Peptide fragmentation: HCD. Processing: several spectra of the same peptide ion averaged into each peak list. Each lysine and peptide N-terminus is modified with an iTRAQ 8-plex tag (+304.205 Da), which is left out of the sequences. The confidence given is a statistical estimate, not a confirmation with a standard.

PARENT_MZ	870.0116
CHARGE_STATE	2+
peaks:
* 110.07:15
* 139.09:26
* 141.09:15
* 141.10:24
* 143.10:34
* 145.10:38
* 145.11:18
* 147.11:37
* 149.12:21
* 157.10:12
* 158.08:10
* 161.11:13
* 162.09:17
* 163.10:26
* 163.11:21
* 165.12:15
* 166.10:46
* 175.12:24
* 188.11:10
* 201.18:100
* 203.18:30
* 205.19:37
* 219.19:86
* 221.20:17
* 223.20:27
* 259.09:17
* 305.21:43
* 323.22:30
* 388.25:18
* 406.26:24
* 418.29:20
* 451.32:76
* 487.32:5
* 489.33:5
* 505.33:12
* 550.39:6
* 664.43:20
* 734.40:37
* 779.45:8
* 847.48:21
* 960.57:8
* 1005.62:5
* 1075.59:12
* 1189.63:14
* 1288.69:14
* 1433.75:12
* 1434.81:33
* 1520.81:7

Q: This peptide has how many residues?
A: Peptide length = 10 residues.

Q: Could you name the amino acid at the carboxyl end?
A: K = lysine.

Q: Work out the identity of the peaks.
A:
* 305.21 = whole tag
* 406.26 = b1
* 451.32 = y1
* 487.32 = b2-18
* 505.33 = b2
* 550.39 = y2
* 664.43 = y3
* 734.40 = b4
* 779.45 = y4
* 847.48 = b5
* 960.57 = b6
* 1005.62 = y6
* 1075.59 = b7
* 1189.63 = b8
* 1288.69 = b9

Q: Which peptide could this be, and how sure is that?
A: TVNDILDNVK
Assignment confidence: 0.99

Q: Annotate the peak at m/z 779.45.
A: m/z 779.45: y4, the last 4 residues (DNVK), charge 1+.

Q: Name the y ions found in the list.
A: y1, y2, y3, y4 and y6.

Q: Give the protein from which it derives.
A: Histidinol dehydrogenase (hisD, P06988), residues 35 to 44.

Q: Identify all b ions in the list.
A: b1, b2, b4, b5, b6, b7, b8 and b9.